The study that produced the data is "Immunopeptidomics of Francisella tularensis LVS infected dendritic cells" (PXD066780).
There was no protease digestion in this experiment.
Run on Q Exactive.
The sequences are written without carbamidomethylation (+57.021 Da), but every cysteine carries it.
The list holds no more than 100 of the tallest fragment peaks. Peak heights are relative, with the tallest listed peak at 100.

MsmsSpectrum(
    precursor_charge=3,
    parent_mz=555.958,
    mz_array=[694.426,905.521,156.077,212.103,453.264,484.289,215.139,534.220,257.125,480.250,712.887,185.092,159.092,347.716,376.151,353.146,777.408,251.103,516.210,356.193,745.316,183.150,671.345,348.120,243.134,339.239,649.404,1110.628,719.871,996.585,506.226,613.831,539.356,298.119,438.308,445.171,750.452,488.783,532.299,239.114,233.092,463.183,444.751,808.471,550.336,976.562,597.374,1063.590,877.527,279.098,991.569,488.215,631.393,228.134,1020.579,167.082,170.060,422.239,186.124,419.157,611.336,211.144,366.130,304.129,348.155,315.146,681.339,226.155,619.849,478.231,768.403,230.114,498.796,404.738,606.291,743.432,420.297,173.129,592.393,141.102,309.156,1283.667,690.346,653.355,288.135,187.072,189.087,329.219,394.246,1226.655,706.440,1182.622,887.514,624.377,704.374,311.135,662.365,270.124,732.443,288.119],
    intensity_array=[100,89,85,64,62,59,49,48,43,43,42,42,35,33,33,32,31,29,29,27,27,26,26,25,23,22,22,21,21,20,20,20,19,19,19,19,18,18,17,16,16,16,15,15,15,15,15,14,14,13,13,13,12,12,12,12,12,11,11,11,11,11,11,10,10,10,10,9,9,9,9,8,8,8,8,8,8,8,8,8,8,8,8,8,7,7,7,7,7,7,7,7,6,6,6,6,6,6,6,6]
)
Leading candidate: GGLPDYSAPNPIKVTH
Chance of being right: 0.99
PTMs: none | Monoisotopic mass: 1664.8522 Da | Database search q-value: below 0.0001 | Protein match: Extracellular sulfatase Sulf-2 (Sulf2, Q8CFG0) | Position in protein: 591-606 | Order not shown by the fragments: G1-L3
Fragment assignments: 156.08 -> y(1) | 228.13 -> b(3) | 239.11 -> y(2)-H2O | 257.13 -> y(2) | 309.16 -> internal PNP | 329.22 -> internal KVT | 339.24 -> internal PIK | 347.72 -> y(6)^2+ | 348.12 -> internal DYS-H2O | 356.19 -> y(3) | 366.13 -> internal DYS | 376.15 -> internal PDY | 404.74 -> y(7)^2+ | 422.24 -> internal PNPI | 438.31 -> internal PIKV | 444.75 -> y(8)-NH3^2+ | 453.26 -> y(8)^2+ | 463.18 -> internal PDYS | 480.25 -> y(13)^3+ | 484.29 -> y(4) | 488.78 -> y(9)^2+ | 532.30 -> y(10)^2+ | 534.22 -> internal PDYSA | 539.36 -> internal PIKVT | 550.34 -> internal PNPIK | 597.37 -> y(5) | 613.83 -> y(11)^2+ | 649.40 -> internal PNPIKV | 671.35 -> y(12)^2+ | 694.43 -> y(6) | 719.87 -> y(13)^2+ | 808.47 -> y(7) | 887.51 -> y(8)-H2O | 905.52 -> y(8) | 976.56 -> y(9) | 1063.59 -> y(10) | 1226.66 -> y(11)